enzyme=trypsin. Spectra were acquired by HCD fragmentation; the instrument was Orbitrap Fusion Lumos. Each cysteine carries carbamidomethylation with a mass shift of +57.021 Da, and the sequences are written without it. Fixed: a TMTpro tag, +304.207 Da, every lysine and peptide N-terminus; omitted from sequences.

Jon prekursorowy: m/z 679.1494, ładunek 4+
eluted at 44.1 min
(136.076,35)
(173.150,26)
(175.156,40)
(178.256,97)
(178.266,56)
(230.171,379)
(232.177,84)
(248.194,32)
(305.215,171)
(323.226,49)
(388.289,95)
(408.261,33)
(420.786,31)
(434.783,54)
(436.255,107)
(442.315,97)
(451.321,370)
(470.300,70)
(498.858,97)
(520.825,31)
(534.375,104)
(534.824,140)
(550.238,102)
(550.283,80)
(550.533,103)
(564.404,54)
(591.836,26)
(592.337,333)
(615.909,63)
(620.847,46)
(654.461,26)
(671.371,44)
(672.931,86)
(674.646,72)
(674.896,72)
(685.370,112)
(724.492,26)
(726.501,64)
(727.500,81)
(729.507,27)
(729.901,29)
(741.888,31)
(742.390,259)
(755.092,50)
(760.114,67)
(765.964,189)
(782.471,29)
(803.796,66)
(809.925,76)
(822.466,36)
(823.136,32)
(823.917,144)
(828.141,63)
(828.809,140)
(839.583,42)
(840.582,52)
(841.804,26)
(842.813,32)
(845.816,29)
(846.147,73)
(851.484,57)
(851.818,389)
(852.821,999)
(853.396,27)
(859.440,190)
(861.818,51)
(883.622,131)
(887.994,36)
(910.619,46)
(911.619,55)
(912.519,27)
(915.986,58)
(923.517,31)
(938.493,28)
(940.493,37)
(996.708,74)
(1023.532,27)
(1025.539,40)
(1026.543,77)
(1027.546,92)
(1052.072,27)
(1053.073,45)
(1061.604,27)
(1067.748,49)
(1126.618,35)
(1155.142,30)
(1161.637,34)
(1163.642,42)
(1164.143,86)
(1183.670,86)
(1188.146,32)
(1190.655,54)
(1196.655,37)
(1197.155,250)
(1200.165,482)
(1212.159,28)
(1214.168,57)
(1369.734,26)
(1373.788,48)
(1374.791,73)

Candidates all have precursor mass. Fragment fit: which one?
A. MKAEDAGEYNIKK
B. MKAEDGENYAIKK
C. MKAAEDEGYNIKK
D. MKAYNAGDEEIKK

Result: B, MKAEDGENYAIKK.

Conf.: almost certain, 99%
Fragment annotation: 136.08 (Y immonium); 305.22 (whole tag); 408.26 (a1); 434.78 (b2²⁺); 436.26 (b1); 442.32 (y2²⁺); 451.32 (y1); 470.30 (b3²⁺); 498.86 (y3²⁺); 534.38 (y4²⁺); 534.82 (b4²⁺); 592.34 (b5²⁺); 615.91 (y5²⁺); 620.85 (b6²⁺); 672.93 (y6²⁺); 674.65 (precursor-H2O⁴⁺); 674.90 (precursor-NH3⁴⁺); 685.37 (b7²⁺); 742.39 (b8²⁺); 755.09 (b12³⁺); 760.11 (y12³⁺); 765.96 (y8²⁺); 823.92 (b9²⁺); 859.44 (b10²⁺); 883.62 (y2); 887.99 (y10²⁺); 915.99 (b11²⁺); 923.52 (y11²⁺); 996.71 (y3); 1067.75 (y4); 1183.67 (b5); 1369.73 (b7)